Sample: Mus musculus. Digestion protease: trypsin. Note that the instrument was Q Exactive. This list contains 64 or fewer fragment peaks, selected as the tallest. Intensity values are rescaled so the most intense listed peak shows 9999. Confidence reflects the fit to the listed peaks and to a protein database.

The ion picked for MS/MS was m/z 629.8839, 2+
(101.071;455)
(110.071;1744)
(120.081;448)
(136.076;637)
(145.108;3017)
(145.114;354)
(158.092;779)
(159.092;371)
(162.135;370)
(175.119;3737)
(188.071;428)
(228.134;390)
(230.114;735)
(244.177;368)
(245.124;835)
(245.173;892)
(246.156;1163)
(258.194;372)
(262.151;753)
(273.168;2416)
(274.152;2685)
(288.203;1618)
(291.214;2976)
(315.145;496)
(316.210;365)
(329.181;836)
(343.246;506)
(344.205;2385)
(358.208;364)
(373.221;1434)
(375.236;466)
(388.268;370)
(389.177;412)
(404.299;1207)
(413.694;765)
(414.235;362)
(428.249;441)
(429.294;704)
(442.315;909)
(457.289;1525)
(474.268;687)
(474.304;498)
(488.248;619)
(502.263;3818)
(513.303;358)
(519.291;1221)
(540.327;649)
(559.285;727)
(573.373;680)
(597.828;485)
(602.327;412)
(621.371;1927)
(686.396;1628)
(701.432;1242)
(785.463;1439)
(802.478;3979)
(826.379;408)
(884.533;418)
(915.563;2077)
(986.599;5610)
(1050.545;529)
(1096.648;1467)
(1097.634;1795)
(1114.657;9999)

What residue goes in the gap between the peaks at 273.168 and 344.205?
Observed 71.037, residue mass 71.037, matched to alanine (A).

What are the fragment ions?
101.071 (imm. Q) | 145.108 (tag ion) | 158.092 (y1-NH3) | 175.119 (y1) | 228.134 (internal QV) | 230.114 (internal TQ) | 245.124 (y2-NH3) | 245.173 (a1) | 262.151 (y2) | 273.168 (b1) | 316.210 (a2) | 329.181 (internal TQV) | 344.205 (b2) | 358.208 (y3-NH3) | 375.236 (y3) | 414.235 (internal AITQ) | 428.249 (internal TQVV) | 429.294 (a3) | 457.289 (b3) | 474.304 (y4) | 540.327 (b4-H2O) | 573.373 (y5) | 621.371 (precursor-NH3 2+) | 686.396 (b5) | 701.432 (y6) | 785.463 (b6) | 802.478 (y7) | 884.533 (b7) | 915.563 (y8) | 986.599 (y9)

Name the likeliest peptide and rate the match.
[iTRAQ4plex]-QAITQVVISR
ID confidence: 99%
Alternatives: none found

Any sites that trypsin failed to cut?
None.

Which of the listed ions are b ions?
b1, b2, b3, b5, b6 and b7.

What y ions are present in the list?
y1, y2, y3, y4, y5, y6, y7, y8 and y9.